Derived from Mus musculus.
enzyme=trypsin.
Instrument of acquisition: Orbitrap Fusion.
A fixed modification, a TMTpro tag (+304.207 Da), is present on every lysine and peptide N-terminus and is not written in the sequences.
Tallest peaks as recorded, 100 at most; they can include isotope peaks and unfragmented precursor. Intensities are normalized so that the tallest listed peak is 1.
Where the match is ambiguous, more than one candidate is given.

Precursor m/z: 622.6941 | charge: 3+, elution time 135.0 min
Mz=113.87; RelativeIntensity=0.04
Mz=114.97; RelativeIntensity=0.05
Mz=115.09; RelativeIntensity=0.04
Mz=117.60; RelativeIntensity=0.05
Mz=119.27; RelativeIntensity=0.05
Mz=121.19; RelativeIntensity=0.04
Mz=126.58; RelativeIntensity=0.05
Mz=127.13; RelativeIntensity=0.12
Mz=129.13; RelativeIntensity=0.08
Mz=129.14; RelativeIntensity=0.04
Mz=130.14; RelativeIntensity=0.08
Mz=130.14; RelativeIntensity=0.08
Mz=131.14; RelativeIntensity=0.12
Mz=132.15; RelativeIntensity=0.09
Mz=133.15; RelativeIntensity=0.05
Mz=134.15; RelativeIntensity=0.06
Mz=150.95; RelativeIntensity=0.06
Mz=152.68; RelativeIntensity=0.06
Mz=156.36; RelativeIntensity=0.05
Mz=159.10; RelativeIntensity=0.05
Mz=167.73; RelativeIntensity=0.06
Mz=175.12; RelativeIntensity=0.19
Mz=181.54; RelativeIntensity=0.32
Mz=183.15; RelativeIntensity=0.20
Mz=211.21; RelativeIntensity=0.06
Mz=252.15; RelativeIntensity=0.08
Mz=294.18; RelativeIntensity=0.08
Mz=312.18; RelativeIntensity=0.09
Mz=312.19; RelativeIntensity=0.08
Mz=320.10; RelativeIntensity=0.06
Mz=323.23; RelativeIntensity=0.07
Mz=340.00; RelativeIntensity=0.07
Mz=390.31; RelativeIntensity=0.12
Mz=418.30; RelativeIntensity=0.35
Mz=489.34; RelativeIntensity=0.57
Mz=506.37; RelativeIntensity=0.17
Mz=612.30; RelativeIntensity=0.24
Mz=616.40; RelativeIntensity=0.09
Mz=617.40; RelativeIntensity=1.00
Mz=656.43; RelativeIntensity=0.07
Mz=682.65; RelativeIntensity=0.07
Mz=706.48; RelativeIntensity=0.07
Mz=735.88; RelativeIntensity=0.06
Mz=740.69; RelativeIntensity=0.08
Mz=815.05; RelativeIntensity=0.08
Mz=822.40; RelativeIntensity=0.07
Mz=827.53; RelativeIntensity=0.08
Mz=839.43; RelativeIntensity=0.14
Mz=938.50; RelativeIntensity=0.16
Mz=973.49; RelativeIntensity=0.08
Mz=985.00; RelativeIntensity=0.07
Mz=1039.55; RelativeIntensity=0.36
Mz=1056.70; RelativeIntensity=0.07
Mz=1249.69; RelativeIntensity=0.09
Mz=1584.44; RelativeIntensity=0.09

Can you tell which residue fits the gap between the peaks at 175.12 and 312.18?
The gap is 137.06, which matches histidine (H), residue mass 137.06.

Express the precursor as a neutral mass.
From (m/z − 1.00728) × 3 we get 1865.060 Da.

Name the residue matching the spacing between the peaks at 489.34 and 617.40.
The residue mass of glutamine (Q) is 128.06, which matches the gap of 128.06.

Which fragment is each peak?
175.12: y1 +R, 312.18: y2 +H, 612.30: y4 +WN, 839.43: y6 +QV, 938.50: y7 +V, 1039.55: y8 +T, 1249.69: y10 +PI, 418.30: b1 +L, 489.34: b2 +A, 617.40: b3 +Q, 827.53: b5 +PI, 822.40: y6-NH3, 390.31: a1, 294.18: internal PIT-H2O, 312.19: internal PIT, 127.13: tag reporter, 129.13: tag reporter, 129.14: tag reporter, 130.14: tag reporter, 130.14: tag reporter, 131.14: tag reporter, 132.15: tag reporter, 133.15: tag reporter, 134.15: tag reporter

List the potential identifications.
LAQPITVQVWNHR
Est. probability: 0.99

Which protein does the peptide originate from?
Calpain-5 (Capn5, O08688), residues 573 to 585.

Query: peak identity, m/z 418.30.
Identity of m/z 418.30: b1 - the first residue (L), charge 1+.